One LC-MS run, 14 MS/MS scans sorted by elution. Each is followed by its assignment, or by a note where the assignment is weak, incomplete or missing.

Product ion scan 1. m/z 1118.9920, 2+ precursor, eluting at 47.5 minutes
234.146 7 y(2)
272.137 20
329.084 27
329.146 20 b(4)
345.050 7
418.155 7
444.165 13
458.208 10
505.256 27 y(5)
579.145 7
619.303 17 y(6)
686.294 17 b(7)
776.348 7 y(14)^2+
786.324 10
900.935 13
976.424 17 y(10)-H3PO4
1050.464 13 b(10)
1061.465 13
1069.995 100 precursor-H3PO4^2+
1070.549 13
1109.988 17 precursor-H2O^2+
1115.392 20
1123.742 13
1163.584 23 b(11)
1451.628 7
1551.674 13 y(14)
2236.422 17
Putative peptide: (+42.01)-SAAGEDIVQHLSSNS(+79.97)NPSSSK
Estimated confidence: 0.40
Next best: (+42.01)-SAAGEDIVQHLSS(+79.97)NSNPSSSK (confidence 0.35); (+42.01)-SAAGEDIVQHLS(+79.97)SNSNPSSSK (confidence 0.15)
The site of the modification is ambiguous.

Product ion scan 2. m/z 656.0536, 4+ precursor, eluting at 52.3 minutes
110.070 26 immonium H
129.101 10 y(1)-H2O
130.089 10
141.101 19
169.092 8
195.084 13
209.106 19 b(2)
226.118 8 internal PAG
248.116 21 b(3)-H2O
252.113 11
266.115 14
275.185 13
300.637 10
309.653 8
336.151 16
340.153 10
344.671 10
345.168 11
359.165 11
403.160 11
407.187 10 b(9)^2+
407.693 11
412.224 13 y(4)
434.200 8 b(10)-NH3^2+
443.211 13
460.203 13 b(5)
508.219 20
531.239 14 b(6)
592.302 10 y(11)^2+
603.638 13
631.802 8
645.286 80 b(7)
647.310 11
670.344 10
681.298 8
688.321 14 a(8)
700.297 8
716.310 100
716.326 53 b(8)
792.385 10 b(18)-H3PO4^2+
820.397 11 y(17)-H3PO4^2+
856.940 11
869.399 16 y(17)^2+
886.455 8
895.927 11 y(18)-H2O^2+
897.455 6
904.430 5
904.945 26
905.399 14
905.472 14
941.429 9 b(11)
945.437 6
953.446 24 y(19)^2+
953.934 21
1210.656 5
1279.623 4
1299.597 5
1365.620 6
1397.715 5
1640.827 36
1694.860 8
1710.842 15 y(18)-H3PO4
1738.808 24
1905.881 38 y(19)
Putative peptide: AHGHGANAPAGGTTAS(+79.97)SRGTELQHGAK
Estimated confidence: 0.35
Next best: AHGHGANAPAGGTT(+79.97)ASSRGTELQHGAK (confidence 0.20); AHGHGANAPAGGT(+79.97)TASSRGTELQHGAK (confidence 0.15); AHGHGANAPAGGTTASS(+79.97)RGTELQHGAK (confidence 0.15)
The site of the modification is ambiguous.

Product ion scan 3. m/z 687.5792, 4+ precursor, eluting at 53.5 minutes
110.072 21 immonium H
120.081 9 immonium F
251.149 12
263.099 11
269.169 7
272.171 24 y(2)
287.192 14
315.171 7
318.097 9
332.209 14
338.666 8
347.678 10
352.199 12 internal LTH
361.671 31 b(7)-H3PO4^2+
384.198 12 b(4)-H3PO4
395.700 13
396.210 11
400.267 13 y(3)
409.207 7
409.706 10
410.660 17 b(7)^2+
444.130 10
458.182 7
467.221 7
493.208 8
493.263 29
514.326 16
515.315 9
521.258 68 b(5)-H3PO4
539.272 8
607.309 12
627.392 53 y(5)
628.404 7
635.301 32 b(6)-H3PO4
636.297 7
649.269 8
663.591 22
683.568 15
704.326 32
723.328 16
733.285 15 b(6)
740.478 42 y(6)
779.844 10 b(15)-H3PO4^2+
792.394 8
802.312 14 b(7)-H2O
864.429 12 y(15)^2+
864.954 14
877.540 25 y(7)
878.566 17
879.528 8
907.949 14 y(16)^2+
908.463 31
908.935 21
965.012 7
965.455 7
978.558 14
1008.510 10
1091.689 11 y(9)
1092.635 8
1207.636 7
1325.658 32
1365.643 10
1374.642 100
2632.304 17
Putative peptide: RSAS(+79.97)HNSLSGSDDFDLTHLLNKPR
Estimated confidence: 0.75
Next best: RS(+79.97)ASHNSLSGSDDFDLTHLLNKPR (confidence 0.20)
The site of the modification is ambiguous.

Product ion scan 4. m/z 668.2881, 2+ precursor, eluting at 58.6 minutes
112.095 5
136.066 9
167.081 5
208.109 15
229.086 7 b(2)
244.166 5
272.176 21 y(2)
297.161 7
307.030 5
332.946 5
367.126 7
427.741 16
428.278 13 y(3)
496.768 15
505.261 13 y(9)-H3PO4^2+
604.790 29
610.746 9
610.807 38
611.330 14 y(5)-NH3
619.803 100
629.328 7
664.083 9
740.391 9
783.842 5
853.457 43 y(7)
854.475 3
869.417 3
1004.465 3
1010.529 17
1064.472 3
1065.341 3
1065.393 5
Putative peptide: (+42.01)-ADSS(+79.97)PQAERPR
Estimated confidence: 0.85
Next best: none close
Modified residues: acetylation on the N-terminus and phosphorylation on S4
Error: +0.0 ppm
Intensity explained: 24%

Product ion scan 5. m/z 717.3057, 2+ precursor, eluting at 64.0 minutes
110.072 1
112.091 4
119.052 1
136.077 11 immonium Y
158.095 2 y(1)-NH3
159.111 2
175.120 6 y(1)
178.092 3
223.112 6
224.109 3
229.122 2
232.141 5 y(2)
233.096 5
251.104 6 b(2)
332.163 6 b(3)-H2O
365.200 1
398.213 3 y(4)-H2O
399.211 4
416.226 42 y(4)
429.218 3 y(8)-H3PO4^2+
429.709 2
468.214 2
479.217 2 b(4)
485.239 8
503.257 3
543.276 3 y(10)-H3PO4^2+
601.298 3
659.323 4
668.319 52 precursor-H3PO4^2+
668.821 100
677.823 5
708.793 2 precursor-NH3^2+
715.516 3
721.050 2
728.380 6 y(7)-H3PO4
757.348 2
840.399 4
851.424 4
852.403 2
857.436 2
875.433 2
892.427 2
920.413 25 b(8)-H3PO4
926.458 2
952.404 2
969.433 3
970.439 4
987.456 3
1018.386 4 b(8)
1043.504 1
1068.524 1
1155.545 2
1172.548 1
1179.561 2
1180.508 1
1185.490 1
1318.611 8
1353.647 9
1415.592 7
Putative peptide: YSVEESRS(+79.97)PSGR
Estimated confidence: 0.80
Next best: YSVEES(+79.97)RSPSGR (confidence 0.20)
The site of the modification is ambiguous.

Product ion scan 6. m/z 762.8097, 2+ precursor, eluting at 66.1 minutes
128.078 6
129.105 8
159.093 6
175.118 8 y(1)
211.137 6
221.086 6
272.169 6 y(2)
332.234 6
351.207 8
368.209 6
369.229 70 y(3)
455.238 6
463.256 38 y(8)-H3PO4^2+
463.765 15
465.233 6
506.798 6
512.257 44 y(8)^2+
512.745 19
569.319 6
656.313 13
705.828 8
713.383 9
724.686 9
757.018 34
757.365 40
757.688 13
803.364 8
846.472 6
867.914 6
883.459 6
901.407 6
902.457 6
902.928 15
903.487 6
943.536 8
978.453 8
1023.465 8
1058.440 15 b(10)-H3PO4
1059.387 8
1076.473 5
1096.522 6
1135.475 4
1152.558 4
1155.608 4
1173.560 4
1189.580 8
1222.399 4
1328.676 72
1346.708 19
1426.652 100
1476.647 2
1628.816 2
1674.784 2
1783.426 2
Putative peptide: GYGGS(+79.97)PPHRS(+79.97)PPR
Estimated confidence: 0.80
Next best: GY(+79.97)GGSPPHRS(+79.97)PPR (confidence 0.10)
The site of the modification is ambiguous.

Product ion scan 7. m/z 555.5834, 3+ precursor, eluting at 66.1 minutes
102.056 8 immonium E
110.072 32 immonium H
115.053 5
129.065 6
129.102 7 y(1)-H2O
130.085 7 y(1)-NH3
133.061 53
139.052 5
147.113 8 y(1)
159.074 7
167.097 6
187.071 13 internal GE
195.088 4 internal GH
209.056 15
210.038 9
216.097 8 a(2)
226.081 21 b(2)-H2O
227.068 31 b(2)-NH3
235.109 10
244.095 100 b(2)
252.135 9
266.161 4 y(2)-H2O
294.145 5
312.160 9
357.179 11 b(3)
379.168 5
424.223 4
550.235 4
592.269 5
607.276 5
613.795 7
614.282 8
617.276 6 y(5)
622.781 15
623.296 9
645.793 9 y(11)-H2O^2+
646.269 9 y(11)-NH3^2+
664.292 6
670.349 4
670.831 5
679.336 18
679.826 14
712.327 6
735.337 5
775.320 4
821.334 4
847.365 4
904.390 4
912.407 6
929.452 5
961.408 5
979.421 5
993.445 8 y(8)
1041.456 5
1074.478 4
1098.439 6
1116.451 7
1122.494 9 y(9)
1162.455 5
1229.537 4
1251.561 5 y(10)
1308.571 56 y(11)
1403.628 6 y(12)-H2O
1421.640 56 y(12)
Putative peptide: DQLGEEGYREM(+15.99)GHK
Estimated confidence: 0.99
Next best: none close
Modified residues: oxidation on M11
Error: +1.4 ppm
Intensity explained: 56%
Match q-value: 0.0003

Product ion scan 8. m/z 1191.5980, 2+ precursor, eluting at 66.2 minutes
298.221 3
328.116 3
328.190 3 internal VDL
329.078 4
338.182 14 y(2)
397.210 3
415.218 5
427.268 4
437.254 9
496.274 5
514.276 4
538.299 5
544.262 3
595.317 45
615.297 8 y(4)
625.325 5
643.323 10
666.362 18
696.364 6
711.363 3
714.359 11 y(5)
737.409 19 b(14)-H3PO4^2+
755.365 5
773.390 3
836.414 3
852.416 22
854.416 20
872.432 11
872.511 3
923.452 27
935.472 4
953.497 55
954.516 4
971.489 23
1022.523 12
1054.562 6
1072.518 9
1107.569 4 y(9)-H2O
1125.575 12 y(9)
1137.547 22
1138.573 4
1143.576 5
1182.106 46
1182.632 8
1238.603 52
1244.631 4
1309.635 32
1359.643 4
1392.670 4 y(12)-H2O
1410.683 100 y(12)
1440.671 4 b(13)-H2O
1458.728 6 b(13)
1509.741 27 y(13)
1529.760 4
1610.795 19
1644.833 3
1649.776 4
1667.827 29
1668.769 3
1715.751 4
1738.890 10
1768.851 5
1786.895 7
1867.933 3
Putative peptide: LS(+79.97)KVFAFVDLGNSIPVNYYR
Estimated confidence: 0.65
Next best: none close

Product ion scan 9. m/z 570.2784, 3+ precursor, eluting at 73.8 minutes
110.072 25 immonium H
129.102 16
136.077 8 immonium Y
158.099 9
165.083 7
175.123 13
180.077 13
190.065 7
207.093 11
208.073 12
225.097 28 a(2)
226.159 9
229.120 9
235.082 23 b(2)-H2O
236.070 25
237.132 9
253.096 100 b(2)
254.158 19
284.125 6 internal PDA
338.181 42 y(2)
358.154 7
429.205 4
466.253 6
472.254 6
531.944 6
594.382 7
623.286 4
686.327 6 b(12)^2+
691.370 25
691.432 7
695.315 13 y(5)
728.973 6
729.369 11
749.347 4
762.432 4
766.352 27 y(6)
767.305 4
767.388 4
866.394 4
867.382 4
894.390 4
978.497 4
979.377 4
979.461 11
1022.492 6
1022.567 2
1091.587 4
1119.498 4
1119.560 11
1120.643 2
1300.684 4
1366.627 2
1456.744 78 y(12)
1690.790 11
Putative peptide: DHPKPRPDAPMEYR
Estimated confidence: 0.90
Next best: none close
Modified residues: none
Error: -1.0 ppm
Intensity explained: 52%
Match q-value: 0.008

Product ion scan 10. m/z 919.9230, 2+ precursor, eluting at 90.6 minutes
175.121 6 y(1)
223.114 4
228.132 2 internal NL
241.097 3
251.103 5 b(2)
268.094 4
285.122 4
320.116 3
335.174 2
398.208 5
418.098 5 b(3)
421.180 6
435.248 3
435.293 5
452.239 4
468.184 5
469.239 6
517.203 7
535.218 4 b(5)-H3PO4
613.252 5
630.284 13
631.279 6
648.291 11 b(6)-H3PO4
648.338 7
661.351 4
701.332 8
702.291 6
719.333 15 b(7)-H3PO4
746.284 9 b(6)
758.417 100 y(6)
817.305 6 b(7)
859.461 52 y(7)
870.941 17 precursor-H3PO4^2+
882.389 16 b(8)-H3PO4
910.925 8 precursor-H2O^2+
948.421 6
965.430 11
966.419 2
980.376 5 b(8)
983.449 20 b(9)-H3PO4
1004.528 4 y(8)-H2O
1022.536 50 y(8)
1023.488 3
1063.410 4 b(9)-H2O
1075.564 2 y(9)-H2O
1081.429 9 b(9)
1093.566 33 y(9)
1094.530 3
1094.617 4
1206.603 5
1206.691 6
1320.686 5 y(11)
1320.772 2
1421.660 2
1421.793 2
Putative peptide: SYS(+79.97)TNLAYTPPEFLR
Estimated confidence: 0.75
Next best: SYST(+79.97)NLAYTPPEFLR (confidence 0.15); S(+79.97)YSTNLAYTPPEFLR (confidence 0.10)
The site of the modification is ambiguous.

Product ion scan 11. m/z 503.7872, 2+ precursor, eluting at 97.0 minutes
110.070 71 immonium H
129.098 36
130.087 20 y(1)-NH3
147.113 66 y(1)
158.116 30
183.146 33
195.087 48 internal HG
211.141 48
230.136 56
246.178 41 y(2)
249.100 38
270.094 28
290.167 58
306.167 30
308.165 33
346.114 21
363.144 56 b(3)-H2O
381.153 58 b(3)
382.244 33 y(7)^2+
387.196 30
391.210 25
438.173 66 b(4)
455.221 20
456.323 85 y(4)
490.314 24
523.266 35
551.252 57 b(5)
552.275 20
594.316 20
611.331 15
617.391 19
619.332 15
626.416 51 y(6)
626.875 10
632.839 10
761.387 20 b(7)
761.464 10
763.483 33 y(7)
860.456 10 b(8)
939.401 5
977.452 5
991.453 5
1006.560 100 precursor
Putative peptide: DQHGIPLVK
Estimated confidence: 0.99
Next best: none close
Modified residues: none
Error: -0.9 ppm
Intensity explained: 54%
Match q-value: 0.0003

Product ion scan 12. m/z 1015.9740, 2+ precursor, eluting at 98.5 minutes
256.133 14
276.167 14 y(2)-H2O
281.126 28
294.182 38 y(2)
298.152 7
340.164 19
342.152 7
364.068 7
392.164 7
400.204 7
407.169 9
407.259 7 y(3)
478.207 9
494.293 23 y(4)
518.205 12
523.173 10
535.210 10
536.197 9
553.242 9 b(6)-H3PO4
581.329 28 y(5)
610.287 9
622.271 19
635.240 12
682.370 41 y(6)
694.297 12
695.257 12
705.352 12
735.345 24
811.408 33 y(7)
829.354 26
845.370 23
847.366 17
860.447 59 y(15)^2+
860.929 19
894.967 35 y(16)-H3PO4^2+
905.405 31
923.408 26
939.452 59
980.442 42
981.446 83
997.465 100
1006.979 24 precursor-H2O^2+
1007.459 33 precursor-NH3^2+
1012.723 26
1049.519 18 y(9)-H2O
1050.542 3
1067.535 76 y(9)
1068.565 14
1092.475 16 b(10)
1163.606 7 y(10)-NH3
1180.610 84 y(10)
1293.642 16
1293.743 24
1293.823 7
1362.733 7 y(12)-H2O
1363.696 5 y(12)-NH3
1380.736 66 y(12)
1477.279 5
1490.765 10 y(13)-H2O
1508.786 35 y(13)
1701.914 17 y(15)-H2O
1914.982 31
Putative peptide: GSS(+79.97)PNQSLLQQETSSIFK
Estimated confidence: 0.90
Next best: GS(+79.97)SPNQSLLQQETSSIFK (confidence 0.05)
The site of the modification is ambiguous.
Modified residues: phosphorylation on S3
Error: -1.1 ppm
Intensity explained: 46%

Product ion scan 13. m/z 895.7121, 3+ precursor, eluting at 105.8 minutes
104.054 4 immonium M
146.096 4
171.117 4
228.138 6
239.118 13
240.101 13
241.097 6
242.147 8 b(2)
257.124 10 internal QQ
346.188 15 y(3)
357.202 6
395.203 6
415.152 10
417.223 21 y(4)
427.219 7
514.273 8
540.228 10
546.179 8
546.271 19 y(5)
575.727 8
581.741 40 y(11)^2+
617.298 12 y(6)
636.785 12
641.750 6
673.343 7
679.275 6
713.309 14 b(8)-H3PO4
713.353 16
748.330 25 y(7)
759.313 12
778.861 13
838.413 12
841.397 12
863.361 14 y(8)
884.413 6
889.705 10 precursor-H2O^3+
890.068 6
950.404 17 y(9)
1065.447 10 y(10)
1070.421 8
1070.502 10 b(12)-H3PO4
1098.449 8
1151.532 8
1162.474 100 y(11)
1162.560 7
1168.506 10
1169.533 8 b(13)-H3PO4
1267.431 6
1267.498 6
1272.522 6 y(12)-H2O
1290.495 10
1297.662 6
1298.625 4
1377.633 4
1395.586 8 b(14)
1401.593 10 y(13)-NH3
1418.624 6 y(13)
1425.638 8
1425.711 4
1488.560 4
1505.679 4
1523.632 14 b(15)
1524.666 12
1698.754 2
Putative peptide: LQS(+79.97)SGSGNQASAVQQPDSDMAEANGR
Estimated confidence: 0.35
Next best: LQSS(+79.97)GSGNQASAVQQPDSDMAEANGR (confidence 0.30); LQSSGS(+79.97)GNQASAVQQPDSDMAEANGR (confidence 0.20); LQSSGSGNQAS(+79.97)AVQQPDSDMAEANGR (confidence 0.15)
The site of the modification is ambiguous.

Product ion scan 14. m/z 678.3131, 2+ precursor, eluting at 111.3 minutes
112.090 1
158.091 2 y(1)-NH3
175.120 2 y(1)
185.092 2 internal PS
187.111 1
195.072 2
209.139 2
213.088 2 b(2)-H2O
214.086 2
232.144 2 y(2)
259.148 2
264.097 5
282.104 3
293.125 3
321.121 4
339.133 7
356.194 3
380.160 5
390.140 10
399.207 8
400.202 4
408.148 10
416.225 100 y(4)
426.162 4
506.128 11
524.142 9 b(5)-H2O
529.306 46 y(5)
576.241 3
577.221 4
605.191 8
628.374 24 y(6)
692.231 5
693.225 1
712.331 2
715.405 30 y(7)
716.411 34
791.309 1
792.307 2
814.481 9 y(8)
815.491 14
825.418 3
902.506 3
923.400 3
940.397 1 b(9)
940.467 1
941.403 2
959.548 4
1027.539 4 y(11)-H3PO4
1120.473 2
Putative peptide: ETS(+79.97)GSVSVLPSGR
Estimated confidence: 0.50
Next best: ETSGS(+79.97)VSVLPSGR (confidence 0.35); ET(+79.97)SGSVSVLPSGR (confidence 0.15)
The site of the modification is ambiguous.

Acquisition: The study asks how abscisic acid signalling through protein phosphorylation changes during after-ripening, when barley seed dormancy is lost. Phosphoproteomes of embryos from barley grains were compared. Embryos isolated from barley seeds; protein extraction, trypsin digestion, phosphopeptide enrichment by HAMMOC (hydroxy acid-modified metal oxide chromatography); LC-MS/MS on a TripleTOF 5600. Recorded for this sample: organism: Hordeum vulgare; material: seed embryo; extract: phosphopeptide enrichment (HAMMOC). Protease for the digest: trypsin. Data were collected on TripleTOF 5600.